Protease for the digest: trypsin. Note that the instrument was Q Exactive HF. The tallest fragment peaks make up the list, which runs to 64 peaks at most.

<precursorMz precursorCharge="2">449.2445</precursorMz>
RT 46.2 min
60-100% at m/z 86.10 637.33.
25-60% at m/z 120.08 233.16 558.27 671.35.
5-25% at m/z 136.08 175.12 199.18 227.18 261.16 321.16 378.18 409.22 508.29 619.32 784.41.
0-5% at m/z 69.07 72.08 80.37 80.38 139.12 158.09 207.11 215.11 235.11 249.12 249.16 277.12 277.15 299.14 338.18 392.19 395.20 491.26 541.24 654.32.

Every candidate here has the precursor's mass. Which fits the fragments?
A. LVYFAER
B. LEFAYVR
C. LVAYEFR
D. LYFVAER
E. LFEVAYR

LFEVAYR, listed as E. Matched b and y ions: 2 for A, 3 for B, 2 for C, 3 for D and 6 for E.

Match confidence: 0.99
Fragment annotation: 72.08 = immonium V, 86.10 = immonium L/I, 120.08 = immonium F, 136.08 = immonium Y, 158.09 = y1-NH3+, 175.12 = y1+, 207.11 = int(AY-CO), 233.16 = a2+, 235.11 = int(AY), 249.12 = int(FE-CO), 261.16 = b2+, 277.12 = int(FE), 321.16 = y2-NH3+, 338.18 = y2+, 392.19 = y3-NH3+, 409.22 = y3+, 491.26 = y4-NH3+, 508.29 = y4+, 619.32 = y5-H2O+, 637.33 = y5+